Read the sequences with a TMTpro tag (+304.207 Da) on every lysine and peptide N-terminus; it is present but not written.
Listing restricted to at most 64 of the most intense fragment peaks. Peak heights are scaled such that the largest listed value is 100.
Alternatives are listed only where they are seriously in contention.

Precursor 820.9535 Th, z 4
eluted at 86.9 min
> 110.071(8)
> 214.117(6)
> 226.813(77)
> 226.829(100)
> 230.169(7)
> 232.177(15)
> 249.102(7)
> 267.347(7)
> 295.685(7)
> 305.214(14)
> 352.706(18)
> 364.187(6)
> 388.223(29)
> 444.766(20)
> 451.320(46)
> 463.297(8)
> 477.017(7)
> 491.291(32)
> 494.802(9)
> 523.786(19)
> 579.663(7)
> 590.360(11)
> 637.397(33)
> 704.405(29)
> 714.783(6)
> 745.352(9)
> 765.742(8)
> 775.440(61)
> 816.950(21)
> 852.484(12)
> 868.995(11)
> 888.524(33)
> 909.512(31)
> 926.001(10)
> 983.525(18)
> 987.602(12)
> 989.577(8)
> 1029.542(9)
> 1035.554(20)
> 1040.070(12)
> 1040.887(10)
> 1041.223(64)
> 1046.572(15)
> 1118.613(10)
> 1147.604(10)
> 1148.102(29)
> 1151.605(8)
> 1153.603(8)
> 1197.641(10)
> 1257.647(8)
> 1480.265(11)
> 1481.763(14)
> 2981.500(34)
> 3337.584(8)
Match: WVNALVSELNDKEQHGSQWK
Chance of being right: 99%
Also possible: none found
Precursor mass error: +0.8 ppm | Backbone bonds with an ion: 13 of 19 | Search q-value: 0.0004 | Neutral mass: 3279.785 Da
Peaks accounted for: {"imm. H": 110.071, "whole tag": 305.214, "y1+": 451.320, "a1+": 463.297, "b1+": 491.291, "y6++": 523.786, "b2+": 590.360, "y2+": 637.397, "b3+": 704.405, "b4+": 775.440, "y4+": 852.484, "b5+": 888.524, "y5+": 909.512, "y10++": 926.001, "b6+": 987.602, "b12++": 989.577, "y6-NH3+": 1029.542, "y6+": 1046.572, "y14++": 1147.604}

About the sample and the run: Cleaved with trypsin. Instrument | Orbitrap Fusion Lumos.